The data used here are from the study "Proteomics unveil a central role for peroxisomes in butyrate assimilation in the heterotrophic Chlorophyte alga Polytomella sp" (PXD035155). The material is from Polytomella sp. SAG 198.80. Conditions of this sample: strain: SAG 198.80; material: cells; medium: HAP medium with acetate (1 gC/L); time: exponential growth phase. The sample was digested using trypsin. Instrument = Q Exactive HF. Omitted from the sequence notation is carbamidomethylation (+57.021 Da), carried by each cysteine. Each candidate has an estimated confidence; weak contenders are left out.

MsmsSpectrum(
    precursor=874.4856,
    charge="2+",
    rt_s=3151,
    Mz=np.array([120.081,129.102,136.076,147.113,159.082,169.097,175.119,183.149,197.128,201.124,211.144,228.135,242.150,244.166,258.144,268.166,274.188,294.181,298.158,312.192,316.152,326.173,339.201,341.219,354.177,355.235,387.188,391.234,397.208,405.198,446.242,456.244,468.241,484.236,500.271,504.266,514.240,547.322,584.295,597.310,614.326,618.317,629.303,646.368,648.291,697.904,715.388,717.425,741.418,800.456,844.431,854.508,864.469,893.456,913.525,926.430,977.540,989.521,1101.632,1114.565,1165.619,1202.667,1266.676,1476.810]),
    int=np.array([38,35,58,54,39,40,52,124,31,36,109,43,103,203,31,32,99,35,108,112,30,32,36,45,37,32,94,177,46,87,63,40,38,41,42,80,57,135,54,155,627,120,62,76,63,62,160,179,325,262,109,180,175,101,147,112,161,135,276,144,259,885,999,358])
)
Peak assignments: 1266.676 y12 | 1476.810 y14 | 1101.632 y11-CH4SO | 1165.619 y11 | 244.166 y2 | 717.425 y7 | 391.234 y3 | 864.469 y8 | 977.540 y9 | 547.322 y5 | 312.192 internal PLT | 147.113 y1 | 228.135 internal GIG | 500.271 internal PLTST | 120.081 Imm-F | 294.181 internal PLT-H2O | 129.102 y1-H2O | 268.166 internal GIP
Peptide: TGIPLTSTLM[Oxidation]GIGVFPK
How sure: 99%
Next best: none close
Modified residues: oxidation on M10
Chemical formula: C80H134N18O23S
Calculated mass: 1746.9590 Da
Mass error: -1.3 ppm
Explained intensity: 38%
Cleavages seen: 10 of 16
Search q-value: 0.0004
Source protein: Acetolactate synthase (PPAR00522_LOCUS22260, A0A7S0YXN6)